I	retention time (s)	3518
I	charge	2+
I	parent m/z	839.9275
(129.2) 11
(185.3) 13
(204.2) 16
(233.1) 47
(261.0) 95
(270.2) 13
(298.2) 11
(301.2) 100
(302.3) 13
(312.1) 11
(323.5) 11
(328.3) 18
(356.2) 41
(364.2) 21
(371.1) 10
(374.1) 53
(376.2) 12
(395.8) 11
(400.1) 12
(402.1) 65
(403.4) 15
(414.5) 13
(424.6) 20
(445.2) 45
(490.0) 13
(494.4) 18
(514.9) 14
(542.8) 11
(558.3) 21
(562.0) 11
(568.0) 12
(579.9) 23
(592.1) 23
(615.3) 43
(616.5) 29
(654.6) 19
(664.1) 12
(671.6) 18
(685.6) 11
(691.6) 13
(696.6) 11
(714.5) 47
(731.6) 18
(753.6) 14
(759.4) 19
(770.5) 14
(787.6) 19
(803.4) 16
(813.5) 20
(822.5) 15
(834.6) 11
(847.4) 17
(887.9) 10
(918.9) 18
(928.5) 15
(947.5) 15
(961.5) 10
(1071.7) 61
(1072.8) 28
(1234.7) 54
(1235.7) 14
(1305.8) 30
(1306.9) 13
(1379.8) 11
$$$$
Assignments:
y1-H2O	129.2
y2	204.2
a2	233.1
b2	261.0
y3	301.2
b3-H2O	356.2
b3	374.1
y4	402.1
b4	445.2
y6	558.3
y7	615.3
y8	714.5
y9	813.5
b9-H2O	947.5
y12	1071.7
y12+i	1072.8
y13	1234.7
y13+i	1235.7
y14	1305.8
y14+i	1306.9
Best hit: EMIAYGSNVVGGVTPGK
Estimated confidence: 99%
PTMs: none
Elemental formula: C73H119N19O24S
Theoretical neutral mass: 1677.8396 Da
Mass error: +0.5 ppm
Intensity explained: 56%
Taxon: Methylorubrum extorquens

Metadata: The sample was taken from Methylorubrum extorquens PA1. Recorded for this sample: strain: PA1; material: bacterial cells. Enzymatic digestion was performed using trypsin. Setup: Orbitrap Fusion, HCD. Expect fragment mass errors of up to 0.5 m/z.